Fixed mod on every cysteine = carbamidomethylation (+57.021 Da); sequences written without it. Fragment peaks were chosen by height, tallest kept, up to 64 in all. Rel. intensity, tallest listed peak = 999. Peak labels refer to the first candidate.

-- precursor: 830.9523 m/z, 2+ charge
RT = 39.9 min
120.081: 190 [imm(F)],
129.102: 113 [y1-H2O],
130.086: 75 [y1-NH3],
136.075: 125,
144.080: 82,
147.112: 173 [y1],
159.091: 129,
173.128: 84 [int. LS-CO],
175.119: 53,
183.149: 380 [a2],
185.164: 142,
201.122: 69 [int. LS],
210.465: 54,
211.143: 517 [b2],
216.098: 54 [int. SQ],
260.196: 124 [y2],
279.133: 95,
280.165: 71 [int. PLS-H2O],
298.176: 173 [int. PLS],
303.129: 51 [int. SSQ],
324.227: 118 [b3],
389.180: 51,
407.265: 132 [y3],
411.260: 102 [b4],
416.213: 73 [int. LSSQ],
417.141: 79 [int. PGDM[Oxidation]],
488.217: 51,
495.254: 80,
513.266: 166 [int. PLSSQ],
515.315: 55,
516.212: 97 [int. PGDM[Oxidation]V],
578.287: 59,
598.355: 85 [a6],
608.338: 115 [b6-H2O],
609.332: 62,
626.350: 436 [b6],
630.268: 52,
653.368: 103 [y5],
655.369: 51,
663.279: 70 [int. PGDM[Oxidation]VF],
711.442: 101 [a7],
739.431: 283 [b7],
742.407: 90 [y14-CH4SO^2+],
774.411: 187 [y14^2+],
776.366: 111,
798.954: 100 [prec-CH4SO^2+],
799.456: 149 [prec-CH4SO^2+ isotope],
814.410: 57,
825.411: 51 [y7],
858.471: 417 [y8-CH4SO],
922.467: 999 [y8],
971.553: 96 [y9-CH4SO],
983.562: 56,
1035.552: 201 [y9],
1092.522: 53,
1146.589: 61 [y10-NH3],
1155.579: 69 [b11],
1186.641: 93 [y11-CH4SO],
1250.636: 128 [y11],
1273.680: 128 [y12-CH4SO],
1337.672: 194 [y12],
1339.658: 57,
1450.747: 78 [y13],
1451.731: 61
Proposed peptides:
* IPLSSQLPGDM[Oxidation]VFIK (0.99)
Chemical formula: C76H125N17O22S | Calculated monoisotopic mass: 1659.8906 Da | Observed mass: 1659.890 Da

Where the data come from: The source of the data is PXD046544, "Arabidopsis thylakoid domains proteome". The sample material stems from Arabidopsis thaliana. Sample conditions: strain: Col-0; genotype: wild type; material: thylakoid stroma lamellae fraction. Enzyme: trypsin. Tandem mass spectra were obtained on Q Exactive by means of HCD fragmentation.